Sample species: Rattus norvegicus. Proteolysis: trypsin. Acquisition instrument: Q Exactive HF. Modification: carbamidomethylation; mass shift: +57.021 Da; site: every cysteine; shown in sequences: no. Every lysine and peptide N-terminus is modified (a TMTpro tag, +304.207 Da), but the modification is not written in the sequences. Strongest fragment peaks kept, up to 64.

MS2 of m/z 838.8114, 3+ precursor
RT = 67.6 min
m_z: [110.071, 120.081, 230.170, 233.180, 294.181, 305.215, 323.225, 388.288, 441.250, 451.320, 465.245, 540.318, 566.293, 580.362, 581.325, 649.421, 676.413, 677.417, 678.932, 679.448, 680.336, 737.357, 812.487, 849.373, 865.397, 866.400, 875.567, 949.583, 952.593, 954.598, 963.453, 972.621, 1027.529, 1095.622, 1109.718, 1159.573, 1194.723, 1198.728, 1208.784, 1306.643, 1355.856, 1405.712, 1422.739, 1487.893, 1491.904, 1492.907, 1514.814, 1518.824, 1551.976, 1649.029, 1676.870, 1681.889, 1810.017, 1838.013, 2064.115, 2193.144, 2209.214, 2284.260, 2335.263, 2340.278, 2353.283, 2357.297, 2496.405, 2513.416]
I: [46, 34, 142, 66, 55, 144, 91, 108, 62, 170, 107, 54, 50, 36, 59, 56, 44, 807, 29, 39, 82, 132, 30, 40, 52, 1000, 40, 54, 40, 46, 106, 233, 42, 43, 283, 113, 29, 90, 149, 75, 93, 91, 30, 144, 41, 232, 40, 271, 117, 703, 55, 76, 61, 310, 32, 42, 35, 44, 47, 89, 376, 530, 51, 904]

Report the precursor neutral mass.
2513.412 Da, calculated as (m/z − 1.00728) × 3.

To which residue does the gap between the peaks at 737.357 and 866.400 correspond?
Here the gap is 129.043, a match for glutamate (E) with its residue mass of 129.043.

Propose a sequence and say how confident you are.
CTNGEPPVFVKPEK, probability 0.99

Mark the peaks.
m/z 451.32: y1 +K
m/z 580.36: y2 +E
m/z 677.42: y3 +P
m/z 1109.72: y4 +K
m/z 1208.78: y5 +V
m/z 1355.86: y6 +F
m/z 1551.98: y8 +PV
m/z 1649.03: y9 +P
m/z 465.25: b1 +C
m/z 566.29: b2 +T
m/z 680.34: b3 +N
m/z 737.36: b4 +G
m/z 866.40: b5 +E
m/z 963.45: b6 +P
m/z 1159.57: b8 +PV
m/z 1306.64: b9 +F
m/z 1405.71: b10 +V
m/z 1838.01: b11 +K
m/z 2064.12: b13 +PE
m/z 849.37: b5-NH3
m/z 1810.02: a11
m/z 294.18: int PPV
m/z 441.25: int PPVF
m/z 540.32: int PPVFV
m/z 679.45: int FVK
m/z 875.57: int PVFVK
m/z 972.62: int PPVFVK
m/z 120.08: immonium F
m/z 305.22: whole tag

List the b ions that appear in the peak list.
b1, b2, b3, b4, b5, b6, b8, b9, b10, b11 and b13.